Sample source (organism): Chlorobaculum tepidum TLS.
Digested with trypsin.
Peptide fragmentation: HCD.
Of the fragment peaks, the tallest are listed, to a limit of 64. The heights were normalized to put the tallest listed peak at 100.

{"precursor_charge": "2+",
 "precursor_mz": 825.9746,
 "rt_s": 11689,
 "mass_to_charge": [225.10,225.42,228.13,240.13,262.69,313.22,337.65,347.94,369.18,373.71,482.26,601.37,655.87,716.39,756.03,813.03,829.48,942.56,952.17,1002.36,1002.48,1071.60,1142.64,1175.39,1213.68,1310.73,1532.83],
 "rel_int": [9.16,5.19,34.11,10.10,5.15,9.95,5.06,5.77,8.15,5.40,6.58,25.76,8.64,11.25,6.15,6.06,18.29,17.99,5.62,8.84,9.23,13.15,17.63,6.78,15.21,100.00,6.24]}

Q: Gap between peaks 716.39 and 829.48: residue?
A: Observed 113.09, residue mass 113.08, matched to leucine or isoleucine (L/I).

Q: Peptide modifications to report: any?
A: None to report.

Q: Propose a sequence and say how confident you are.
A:
* GLGLPAAELLDAILER [0.99]

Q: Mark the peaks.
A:
228.13	b3
240.13	PAA internal
369.18	PAAE internal
482.26	PAAEL internal
601.37	y5
655.87	y12++
716.39	y6
829.48	y7
942.56	y8
1071.60	y9
1142.64	y10
1213.68	y11
1310.73	y12

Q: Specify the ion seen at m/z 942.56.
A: You are looking at y8 at m/z 942.56, which corresponds to the last 8 residues (LLDAILER), charge 1+.

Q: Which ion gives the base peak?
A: It is y12 at m/z 1310.73: the last 12 residues (PAAELLDAILER), charge 1+.

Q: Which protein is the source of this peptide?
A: HD/PDEase domain-containing protein (CT1906, Q8KB83), residues 307 to 322.